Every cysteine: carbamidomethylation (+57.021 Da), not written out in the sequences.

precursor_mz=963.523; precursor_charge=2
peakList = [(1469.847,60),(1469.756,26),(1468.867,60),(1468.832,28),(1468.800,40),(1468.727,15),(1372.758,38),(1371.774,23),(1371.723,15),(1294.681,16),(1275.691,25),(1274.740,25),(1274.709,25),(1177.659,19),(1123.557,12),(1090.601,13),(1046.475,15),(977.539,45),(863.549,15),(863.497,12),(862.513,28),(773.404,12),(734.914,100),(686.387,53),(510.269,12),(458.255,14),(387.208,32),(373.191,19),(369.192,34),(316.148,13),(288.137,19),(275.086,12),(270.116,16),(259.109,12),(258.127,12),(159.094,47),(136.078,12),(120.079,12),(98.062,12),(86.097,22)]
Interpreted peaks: 862.513 y7 | 977.539 y8 +D | 1177.659 y10 +SI | 1274.709 y11 +P | 1371.774 y12 +P | 686.387 y12++ | 1468.800 y13 +P | 734.914 y13++ | 387.208 b3 +VTW | 369.192 b3-H2O | 288.137 int. TW | 316.148 int. SID | 86.097 imm(L/I) | 120.079 imm(F) | 159.094 imm(W)
Candidate: VTWAPPPSIDLTNFLVR
Confidence: 0.90
PTMs: none
Molecular formula: C91H140N22O24
Calculated mass: 1925.0411 Da
Bonds covered: 7 of 16
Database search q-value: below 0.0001
Precursor neutral mass: 1925.031 Da
Residues whose order the peaks leave open: V1-W3, S8-I9, L11-R17

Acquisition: Origin (species): Homo sapiens. The digest was prepared with trypsin. Instrument used: TripleTOF 5600.